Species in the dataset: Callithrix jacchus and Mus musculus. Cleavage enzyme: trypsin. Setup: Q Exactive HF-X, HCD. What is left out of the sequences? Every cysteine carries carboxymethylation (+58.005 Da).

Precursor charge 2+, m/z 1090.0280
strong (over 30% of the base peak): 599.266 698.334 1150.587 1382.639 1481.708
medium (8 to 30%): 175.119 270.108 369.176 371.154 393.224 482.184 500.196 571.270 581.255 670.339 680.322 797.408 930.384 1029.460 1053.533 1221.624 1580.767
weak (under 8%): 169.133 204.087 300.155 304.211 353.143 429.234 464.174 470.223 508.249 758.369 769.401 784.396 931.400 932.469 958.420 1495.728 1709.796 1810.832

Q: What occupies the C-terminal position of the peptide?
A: Arginine, i.e. R.

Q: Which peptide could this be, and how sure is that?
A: VPGDTEVVCAPPTAYIDFAR
Match probability: 0.99

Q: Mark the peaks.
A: a2 (169.13), y1 (175.12), internal PGD (270.11), b4 (369.18), internal PGDT (371.15), y3 (393.22), internal TEVV (429.23), b5 (470.22), internal PGDTE (500.20), y4 (508.25), a6 (571.27), b6-H2O (581.26), b6 (599.27), a7 (670.34), b7-H2O (680.32), b7 (698.33), y6 (784.40), b8 (797.41), b9 (958.42), b10 (1029.46), y9 (1053.53), y10 (1150.59), y11 (1221.62), y12 (1382.64), y13 (1481.71), y14 (1580.77)